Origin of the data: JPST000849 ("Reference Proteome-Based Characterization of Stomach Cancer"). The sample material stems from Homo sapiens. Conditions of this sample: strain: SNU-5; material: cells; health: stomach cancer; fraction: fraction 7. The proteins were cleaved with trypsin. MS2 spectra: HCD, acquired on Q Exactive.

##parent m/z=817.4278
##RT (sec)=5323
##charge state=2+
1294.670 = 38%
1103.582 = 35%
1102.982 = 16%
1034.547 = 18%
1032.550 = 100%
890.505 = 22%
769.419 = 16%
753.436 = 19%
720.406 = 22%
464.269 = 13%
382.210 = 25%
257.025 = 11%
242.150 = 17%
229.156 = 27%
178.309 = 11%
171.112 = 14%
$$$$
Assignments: 720.406 = y6; 1032.550 = y9; 1103.582 = y10; 171.112 = b2; 242.150 = b3
Candidates, best first:
  LGAMSAAPSQPNSQIR(+6): 90%
Calculated monoisotopic mass: 1632.8349 Da
Mass error: +3.7 ppm
Intensity explained: 46%
Cleavages seen: 5 of 15
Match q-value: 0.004
From protein: Death-inducer obliterator 1 (DIDO1, Q9BTC0)
Taxon: Homo sapiens
Precursor neutral mass: 1632.841 Da